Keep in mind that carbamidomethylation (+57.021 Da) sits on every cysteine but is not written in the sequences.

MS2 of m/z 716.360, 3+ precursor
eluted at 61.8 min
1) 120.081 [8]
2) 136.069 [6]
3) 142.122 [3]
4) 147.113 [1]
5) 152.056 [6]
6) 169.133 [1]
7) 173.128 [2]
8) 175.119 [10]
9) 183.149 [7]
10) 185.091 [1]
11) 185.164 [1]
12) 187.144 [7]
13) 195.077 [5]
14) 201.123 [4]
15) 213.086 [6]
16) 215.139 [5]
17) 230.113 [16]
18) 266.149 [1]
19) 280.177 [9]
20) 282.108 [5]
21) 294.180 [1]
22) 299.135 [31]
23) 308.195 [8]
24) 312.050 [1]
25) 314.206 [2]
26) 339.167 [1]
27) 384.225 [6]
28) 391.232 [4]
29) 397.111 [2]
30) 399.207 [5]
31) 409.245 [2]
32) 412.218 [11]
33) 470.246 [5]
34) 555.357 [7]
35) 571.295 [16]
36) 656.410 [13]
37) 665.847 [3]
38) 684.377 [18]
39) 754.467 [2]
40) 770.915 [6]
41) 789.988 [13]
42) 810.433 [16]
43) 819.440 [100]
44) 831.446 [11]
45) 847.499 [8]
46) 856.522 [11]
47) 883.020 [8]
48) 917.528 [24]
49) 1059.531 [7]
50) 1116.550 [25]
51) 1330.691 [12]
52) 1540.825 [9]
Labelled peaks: 175.119: y1 +R; 399.207: y3 +SH; 470.246: y4 +A; 571.295: y5 +T; 684.377: y6 +L; 831.446: y7 +F; 1059.531: y9 +NN; 1116.550: y10 +G; 1330.691: y12 +TL; 665.847: y12 2+; 1540.825: y14 +PI; 770.915: y14 2+; 819.440: y15 2+ +P; 230.113: b2 +TQ; 397.111: b3 +S[Phospho]; 810.433: y15-H2O 2+; 213.086: b2-NH3; 299.135: b3-H3PO4; 412.218: b4-H3PO4; 187.144: internal IT-CO; 215.139: internal IT; 308.195: internal LPP; 409.245: internal PPIT; 120.081: immonium F
ID: TQS[Phospho]LPPITLGNNFLTASHR
Probability correct: 0.99
Other possibilities: n/a
Elemental formula: C91H148N27O31P
Theoretical neutral mass: 2146.0572 Da
Organism: Homo sapiens
Measured neutral mass: 2146.058 Da
Residues the ladder does not order: T1-Q2, P6-I7, T8-L9, S17-H18

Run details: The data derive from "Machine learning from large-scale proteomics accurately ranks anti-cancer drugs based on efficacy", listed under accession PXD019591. The sample is from Homo sapiens. The sample: material: cancer cell line. The protease used was trypsin. Instrument for these spectra: Q Exactive Plus.